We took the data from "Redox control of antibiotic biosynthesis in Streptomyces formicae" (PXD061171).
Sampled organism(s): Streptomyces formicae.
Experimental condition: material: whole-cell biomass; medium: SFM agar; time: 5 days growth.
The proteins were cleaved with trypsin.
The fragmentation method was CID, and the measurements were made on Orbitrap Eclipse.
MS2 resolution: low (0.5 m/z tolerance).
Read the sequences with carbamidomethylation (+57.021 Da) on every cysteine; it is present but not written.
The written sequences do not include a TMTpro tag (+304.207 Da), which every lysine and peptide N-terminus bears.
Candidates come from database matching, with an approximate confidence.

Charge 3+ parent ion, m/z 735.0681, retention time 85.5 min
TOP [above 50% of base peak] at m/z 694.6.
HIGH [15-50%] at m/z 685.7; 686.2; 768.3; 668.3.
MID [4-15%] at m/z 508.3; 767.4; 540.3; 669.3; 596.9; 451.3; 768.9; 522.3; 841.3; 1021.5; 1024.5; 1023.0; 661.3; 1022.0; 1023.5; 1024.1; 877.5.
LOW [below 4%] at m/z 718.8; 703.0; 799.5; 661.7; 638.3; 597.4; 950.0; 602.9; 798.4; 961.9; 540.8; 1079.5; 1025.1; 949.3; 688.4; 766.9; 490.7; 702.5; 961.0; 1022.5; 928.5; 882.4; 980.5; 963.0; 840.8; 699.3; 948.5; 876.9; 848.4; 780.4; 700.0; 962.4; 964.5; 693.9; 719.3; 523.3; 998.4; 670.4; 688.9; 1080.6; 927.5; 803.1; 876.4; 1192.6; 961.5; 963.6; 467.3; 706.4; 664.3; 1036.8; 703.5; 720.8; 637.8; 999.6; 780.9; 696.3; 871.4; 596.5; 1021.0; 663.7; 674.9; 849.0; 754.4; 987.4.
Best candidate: VVAYNEVLEDVCGK (90%)
Mods: only the fixed ones
Error: -1.2 ppm
Bonds covered: 7 of 13
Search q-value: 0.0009
Protein match: Putative lipoprotein (KY5_2470, A0A291Q7F9)
Location: 238-251
Precursor neutral mass: 2202.182 Da
Stretches of unproven order: V1-E6, L8-E9
Annotated peaks: 451.3 y1 +K, 508.3 y2 +G, 668.3 y3 +C, 767.4 y4 +V, 882.4 y5 +D, 980.5 b6, 1079.5 b7 +V, 768.3 b11++, 669.3 y3 isotope, 1080.6 b7 isotope